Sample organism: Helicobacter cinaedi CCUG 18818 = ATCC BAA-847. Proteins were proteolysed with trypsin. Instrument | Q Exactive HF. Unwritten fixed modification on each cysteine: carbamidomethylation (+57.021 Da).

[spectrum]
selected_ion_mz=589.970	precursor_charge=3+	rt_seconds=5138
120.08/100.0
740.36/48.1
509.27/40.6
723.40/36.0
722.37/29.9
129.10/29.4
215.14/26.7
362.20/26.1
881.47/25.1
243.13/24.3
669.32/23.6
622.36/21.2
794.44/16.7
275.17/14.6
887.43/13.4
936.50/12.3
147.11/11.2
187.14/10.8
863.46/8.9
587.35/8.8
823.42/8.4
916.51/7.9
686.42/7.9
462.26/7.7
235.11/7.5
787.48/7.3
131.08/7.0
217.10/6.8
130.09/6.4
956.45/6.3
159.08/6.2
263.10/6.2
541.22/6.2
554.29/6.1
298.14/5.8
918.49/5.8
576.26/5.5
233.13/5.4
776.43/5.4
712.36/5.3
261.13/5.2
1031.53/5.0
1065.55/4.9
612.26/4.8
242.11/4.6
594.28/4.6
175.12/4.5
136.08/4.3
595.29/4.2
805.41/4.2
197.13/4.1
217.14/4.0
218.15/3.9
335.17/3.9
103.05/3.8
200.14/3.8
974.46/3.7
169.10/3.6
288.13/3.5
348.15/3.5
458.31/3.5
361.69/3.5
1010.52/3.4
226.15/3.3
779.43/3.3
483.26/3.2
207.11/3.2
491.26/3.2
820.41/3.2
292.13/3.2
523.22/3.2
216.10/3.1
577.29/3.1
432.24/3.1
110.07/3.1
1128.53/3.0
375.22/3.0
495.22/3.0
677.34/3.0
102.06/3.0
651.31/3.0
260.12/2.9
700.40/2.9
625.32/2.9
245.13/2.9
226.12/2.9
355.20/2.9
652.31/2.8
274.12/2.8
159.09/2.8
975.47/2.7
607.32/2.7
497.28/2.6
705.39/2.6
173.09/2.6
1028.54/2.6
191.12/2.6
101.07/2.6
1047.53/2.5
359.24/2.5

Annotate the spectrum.
147.11 = y1; 218.15 = y2; 275.17 = y3; 362.20 = y4; 509.27 = y5; 622.36 = y6; 723.40 = y7; 794.44 = y8; 881.47 = y9; 1028.54 = y10; 820.41 = y17^2; 226.15 = b2; 483.26 = b5; 554.29 = b6; 669.32 = b7; 740.36 = b8; 887.43 = b9; 974.46 = b10; 129.10 = y1-18; 130.09 = y1-17; 200.14 = y2-18; 173.09 = y4-17^2; 491.26 = y5-18; 705.39 = y7-18; 776.43 = y8-18; 863.46 = y9-18; 432.24 = y9-18^2; 651.31 = b7-18; 956.45 = b10-18; 1128.53 = b12-18; 712.36 = a8; 131.08 = internal-SA-28; 159.08 = internal-SA; 169.10 = internal-PA; 187.14 = internal-TL-28; 197.13 = internal-TL-18; 207.11 = internal-FS-28; 215.14 = internal-TL; 217.10 = internal-FS-18; 235.11 = internal-FS; 242.11 = internal-SAT-18; 260.12 = internal-SAT; 274.12 = internal-FSG-18; 292.13 = internal-FSG; 298.14 = internal-PAE; 102.06 = imm(E); 120.08 = imm(F)

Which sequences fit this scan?
1. KPAEGADAFSATLFSGAK | confident
Probably mixed in: IELTPYSLDK, charge 2, m/z 589.82; its peaks: 243.13 = b2; 375.22 = y3; 462.26 = y4; 625.32 = y5; 722.37 = y6; 823.42 = y7; 936.50 = y8; 1065.55 = y9